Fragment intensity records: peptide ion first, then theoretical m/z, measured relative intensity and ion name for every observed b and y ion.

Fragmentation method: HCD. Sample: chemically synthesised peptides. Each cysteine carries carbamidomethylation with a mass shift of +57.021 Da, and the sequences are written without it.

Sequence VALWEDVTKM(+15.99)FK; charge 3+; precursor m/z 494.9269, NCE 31
147.113; 0.07 (y1) | 171.113; 0.56 (b2) | 284.197; 0.04 (b3) | 294.181; 0.07 (y2) | 385.217; 0.04 (y6^2+) | 441.217; 0.13 (y3) | 442.731; 0.07 (y7^2+) | 507.252; 0.18 (y8^2+) | 569.312; 0.10 (y4) | 600.292; 1.00 (y9^2+) |
656.834; 0.65 (y10^2+) | 670.359; 0.23 (y5) | 692.352; 0.52 (y11^2+) | 714.346; 0.02 (b6) | 769.428; 0.12 (y6) | 884.455; 0.34 (y7) | 1013.497; 0.44 (y8) | 1199.577; 0.09 (y9)

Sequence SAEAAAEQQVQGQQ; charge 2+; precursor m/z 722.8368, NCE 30
147.076; 1.00 (y1) | 159.076; 0.24 (b2) | 275.135; 0.11 (y2) | 288.119; 0.28 (b3) | 332.156; 0.23 (y3) | 359.156; 0.29 (b4) | 430.193; 0.31 (b5) | 460.215; 0.35 (y4) | 501.230; 0.22 (b6) | 559.283; 0.13 (y5) |
630.273; 0.17 (b7) | 687.342; 0.09 (y6) | 758.332; 0.10 (b8) | 815.401; 0.06 (y7) | 886.390; 0.17 (b9) | 944.443; 0.04 (y8) | 985.458; 0.16 (b10) | 1015.480; 0.03 (y9) | 1113.517; 0.03 (b11) | 1170.539; 0.02 (b12)

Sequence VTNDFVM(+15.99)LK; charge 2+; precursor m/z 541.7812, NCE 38
147.113; 0.30 (y1) | 201.123; 0.52 (b2) | 260.197; 0.35 (y2) | 407.232; 1.00 (y3) | 506.301; 0.59 (y4) | 577.262; 0.08 (b5) | 653.369; 0.39 (y5) | 768.396; 0.47 (y6) | 882.439; 0.35 (y7) | 983.487; 0.18 (y8)

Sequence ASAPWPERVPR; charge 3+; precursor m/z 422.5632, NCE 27
159.076; 0.07 (b2) | 264.174; 0.01 (y4^2+) | 377.222; 0.20 (y6^2+) | 470.262; 0.16 (y7^2+) | 518.788; 1.00 (y8^2+) | 527.341; 0.01 (y4) | 554.307; 0.43 (y9^2+) | 597.823; 0.31 (y10^2+) | 753.437; 0.03 (y6)

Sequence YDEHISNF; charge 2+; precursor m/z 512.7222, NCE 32
166.086; 1.00 (y1) | 279.098; 0.16 (b2) | 280.129; 0.13 (y2) | 545.199; 0.82 (b4) | 658.283; 0.63 (b5) | 745.315; 0.31 (b6) | 859.358; 0.21 (b7)